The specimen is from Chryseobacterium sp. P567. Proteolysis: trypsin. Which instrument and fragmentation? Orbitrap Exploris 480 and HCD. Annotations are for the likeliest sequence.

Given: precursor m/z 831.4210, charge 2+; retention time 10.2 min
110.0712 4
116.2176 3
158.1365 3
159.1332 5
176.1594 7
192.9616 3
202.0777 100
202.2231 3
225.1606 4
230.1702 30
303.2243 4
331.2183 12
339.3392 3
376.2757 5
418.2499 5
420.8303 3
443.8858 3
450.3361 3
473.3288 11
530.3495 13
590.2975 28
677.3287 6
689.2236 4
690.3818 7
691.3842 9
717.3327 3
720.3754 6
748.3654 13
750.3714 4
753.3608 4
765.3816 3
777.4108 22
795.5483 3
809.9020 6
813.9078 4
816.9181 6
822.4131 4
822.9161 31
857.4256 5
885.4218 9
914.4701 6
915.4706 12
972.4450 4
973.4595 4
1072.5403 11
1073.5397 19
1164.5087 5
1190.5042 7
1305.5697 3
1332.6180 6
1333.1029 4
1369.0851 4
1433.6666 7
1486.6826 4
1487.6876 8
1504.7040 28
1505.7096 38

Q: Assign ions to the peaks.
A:
  110.0712 H immonium
  230.1702 cleaved tag
  303.2243 a1
  331.2183 b1
  376.2757 y1
  418.2499 b2
  473.3288 y2
  530.3495 y3
  590.2975 b4
  677.3287 b5
  690.3818 y4
  720.3754 a6
  748.3654 b6
  777.4108 y5
  822.4131 parent-H2O++
  857.4256 a7
  885.4218 b7
  914.4701 y6
  1072.5403 y8

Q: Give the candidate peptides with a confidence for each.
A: [+229.1629]-TSGDSAHSC[+57.0215]GPK[+229.1629] 99%

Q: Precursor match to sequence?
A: Referenced to the computed m/z of 831.4195, the error is +1.8 ppm.

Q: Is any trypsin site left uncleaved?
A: No missed cleavages.

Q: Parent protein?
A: PSP1 C-terminal domain-containing protein (EU348_18185, A0A411DRK4, Chryseobacterium indologenes), residues 7 to 18 (other genes whose proteins hold it: 4).